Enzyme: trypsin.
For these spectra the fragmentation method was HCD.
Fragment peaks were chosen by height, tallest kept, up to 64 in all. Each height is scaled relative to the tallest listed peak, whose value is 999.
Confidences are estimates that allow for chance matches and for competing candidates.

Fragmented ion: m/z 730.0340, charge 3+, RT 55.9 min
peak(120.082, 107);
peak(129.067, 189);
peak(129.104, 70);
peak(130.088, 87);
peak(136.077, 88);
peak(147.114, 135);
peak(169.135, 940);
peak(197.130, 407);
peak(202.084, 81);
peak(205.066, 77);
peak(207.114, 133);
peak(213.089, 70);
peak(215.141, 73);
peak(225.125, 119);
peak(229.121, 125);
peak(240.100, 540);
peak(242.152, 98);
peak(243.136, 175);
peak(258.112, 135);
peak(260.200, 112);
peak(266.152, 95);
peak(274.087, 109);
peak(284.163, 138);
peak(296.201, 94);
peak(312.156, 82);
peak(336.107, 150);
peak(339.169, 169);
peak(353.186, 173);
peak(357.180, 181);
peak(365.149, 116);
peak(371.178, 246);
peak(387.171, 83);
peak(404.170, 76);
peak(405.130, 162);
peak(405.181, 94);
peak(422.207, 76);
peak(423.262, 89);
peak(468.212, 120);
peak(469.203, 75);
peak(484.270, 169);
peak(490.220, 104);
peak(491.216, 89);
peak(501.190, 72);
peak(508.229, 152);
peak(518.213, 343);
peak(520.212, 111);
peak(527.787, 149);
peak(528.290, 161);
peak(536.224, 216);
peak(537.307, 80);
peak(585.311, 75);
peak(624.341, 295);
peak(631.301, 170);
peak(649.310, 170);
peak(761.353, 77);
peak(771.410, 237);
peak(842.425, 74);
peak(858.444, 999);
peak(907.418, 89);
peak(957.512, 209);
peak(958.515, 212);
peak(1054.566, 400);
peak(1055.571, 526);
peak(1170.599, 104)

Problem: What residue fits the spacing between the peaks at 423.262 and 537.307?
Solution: Peak-to-peak difference 114.045; matches asparagine (N), residue mass 114.043.

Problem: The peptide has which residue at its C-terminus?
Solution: K, that is, lysine.

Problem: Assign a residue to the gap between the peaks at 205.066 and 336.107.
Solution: The two peaks differ by 131.041; this matches methionine (M), residue mass 131.040.

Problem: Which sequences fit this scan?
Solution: M(ox)GMSIIEQLDPVSFSNYLK
How sure: 0.90
Competing matches: MGM(ox)SIIEQLDPVSFSNYLK, 0.05
Same sequence; the site is what is uncertain.

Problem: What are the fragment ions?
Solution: 147.114 = y1, 260.200 = y2, 423.262 = y3, 537.307 = y4, 624.341 = y5, 771.410 = y6, 858.444 = y7, 957.512 = y8, 1054.566 = y9, 527.787 = y9 2+, 205.066 = b2, 336.107 = b3, 536.224 = b5, 649.310 = b6, 129.104 = y1-H2O, 130.088 = y1-NH3, 405.130 = b4-H2O, 518.213 = b5-H2O, 585.311 = b6-CH4SO, 631.301 = b6-H2O, 508.229 = a5, 266.152 = int PVS-H2O, 284.163 = int PVS, 312.156 = int DPV, 357.180 = int QLD, 365.149 = int SNY, 120.082 = imm. F, 136.077 = imm. Y, 528.290 = y9 2+ M+1, 958.515 = y8 M+1, 1055.571 = y9 M+1

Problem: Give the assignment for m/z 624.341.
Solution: The peak at m/z 624.341 is y5: the last 5 residues (SNYLK), charge 1+.

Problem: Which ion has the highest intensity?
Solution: It is y7 at m/z 858.444: the last 7 residues (SFSNYLK), charge 1+.

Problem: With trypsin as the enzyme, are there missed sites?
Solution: Zero missed sites.